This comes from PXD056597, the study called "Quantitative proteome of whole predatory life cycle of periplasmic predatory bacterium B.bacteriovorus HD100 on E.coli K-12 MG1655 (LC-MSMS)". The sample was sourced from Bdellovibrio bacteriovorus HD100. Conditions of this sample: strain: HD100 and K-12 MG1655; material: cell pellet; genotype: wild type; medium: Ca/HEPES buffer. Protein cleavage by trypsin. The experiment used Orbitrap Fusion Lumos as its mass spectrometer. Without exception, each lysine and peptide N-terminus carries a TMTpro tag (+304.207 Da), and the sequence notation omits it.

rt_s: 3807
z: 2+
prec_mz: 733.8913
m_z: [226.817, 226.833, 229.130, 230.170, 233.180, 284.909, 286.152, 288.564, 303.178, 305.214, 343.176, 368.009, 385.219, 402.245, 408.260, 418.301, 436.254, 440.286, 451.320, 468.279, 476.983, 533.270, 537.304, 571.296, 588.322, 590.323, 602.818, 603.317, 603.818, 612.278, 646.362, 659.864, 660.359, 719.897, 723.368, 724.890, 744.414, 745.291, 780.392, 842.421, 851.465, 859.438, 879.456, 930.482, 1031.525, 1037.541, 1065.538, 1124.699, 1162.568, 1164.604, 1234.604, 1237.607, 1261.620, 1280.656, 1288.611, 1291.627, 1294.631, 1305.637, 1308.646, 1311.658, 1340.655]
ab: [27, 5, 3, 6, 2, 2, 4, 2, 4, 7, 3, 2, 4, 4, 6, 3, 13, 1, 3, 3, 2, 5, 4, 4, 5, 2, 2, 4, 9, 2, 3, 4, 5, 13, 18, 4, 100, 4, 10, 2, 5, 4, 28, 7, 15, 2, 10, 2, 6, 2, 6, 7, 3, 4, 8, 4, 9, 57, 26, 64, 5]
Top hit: MTADGVWVGAR (secure, 99%)
Modifications: only the fixed ones; Chemical formula: C58[13C]7H104N16[15N]2O18S; Calculated mass: 1465.7672 Da; Intensity explained: 47%; Backbone bonds with an ion: 8 of 10; Organism: Bdellovibrio bacteriovorus
Marked peaks:
y2-NH3 229.130
y3-NH3 286.152
y3 303.178
tag ion 305.214
int(GVW) 343.176
y4-NH3 385.219
y4 402.245
a1 408.260
b1 436.254
b2 537.304
y5-NH3 571.296
y5 588.322
b3-H2O 590.323
b4 723.368
prec-H2O^2+ 724.890
y7 744.414
b5 780.392
y8-NH3 842.421
a6 851.465
y8 859.438
b6 879.456
y9 930.482
y10 1031.525
a7 1037.541
b7 1065.538
b8 1164.604